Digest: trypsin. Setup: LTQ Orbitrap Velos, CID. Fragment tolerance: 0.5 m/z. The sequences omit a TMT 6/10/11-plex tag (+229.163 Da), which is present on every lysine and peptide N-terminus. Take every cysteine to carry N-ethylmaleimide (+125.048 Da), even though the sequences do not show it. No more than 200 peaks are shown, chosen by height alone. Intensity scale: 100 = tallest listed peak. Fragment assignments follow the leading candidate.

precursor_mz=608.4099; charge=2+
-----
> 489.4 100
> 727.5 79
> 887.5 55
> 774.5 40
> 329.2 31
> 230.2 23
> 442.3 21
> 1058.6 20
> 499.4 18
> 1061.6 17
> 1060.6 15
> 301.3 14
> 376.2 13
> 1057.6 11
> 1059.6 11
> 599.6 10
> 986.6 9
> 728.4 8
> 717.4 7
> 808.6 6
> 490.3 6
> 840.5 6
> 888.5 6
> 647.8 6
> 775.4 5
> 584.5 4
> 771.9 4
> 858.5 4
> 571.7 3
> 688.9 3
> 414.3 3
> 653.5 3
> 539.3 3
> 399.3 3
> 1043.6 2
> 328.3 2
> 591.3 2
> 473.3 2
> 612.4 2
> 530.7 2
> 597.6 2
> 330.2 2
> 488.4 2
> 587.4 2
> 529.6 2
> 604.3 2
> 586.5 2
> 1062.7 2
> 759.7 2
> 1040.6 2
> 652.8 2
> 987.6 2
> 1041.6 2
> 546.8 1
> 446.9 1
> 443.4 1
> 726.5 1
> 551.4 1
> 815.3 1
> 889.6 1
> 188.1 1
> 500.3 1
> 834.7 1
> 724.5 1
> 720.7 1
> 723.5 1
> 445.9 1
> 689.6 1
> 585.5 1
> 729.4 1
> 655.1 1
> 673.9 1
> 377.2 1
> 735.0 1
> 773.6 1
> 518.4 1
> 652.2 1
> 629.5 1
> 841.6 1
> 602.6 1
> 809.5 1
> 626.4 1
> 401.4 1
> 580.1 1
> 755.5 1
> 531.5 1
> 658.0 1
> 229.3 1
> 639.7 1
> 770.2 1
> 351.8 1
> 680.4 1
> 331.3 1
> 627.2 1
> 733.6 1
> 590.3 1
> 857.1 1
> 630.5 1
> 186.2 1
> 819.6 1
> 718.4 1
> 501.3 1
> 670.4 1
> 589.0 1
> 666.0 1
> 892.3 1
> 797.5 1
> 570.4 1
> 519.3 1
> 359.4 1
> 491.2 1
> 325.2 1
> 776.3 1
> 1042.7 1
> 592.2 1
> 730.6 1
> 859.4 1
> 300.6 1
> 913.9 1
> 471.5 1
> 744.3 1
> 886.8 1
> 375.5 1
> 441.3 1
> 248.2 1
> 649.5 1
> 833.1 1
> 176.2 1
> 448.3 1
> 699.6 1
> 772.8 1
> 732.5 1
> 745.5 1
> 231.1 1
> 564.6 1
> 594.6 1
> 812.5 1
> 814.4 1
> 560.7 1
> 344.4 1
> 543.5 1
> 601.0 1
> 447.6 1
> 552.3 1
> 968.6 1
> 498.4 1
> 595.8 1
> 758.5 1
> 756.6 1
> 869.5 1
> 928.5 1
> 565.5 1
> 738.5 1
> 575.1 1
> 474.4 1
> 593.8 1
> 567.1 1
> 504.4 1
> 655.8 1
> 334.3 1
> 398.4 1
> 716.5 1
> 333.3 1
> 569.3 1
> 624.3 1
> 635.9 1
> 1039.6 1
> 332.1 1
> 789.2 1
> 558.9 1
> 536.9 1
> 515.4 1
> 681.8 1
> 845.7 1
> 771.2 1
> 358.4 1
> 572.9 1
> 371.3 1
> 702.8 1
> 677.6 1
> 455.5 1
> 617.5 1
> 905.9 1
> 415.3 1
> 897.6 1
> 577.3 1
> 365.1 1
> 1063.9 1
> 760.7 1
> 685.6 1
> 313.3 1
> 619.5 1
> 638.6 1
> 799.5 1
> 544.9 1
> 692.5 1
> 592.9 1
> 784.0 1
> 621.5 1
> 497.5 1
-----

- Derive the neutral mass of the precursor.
  Neutral mass: 1214.805 Da; formula: (m/z − 1.00728) × 2.

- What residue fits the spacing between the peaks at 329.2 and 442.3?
  The distance between the peaks is 113.1, which fits the residue mass of leucine or isoleucine (L/I), 113.1.

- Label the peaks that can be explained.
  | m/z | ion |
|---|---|
| 376.2 | y1 +K |
| 489.4 | y2 +L |
| 717.4 | y4 +ID |
| 774.5 | y5 +G |
| 887.5 | y6 +I |
| 329.2 | b1 +V |
| 442.3 | b2 +I |
| 499.4 | b3 +G |
| 612.4 | b4 +I |
| 727.5 | b5 +D |
| 840.5 | b6 +L |
| 301.3 | a1 |
| 414.3 | a2 |
| 584.5 | a4 |
| 599.6 | p-H2O++ |
| 377.2 | y1 isotope |
| 443.4 | b2 isotope |
| 490.3 | y2 isotope |
| 500.3 | b3 isotope |
| 718.4 | y4 isotope |
| 728.4 | b5 isotope |
| 775.4 | y5 isotope |
| 841.6 | b6 isotope |
| 888.5 | y6 isotope |

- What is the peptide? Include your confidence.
  VIGIDLK - firm

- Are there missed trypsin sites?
  It has none.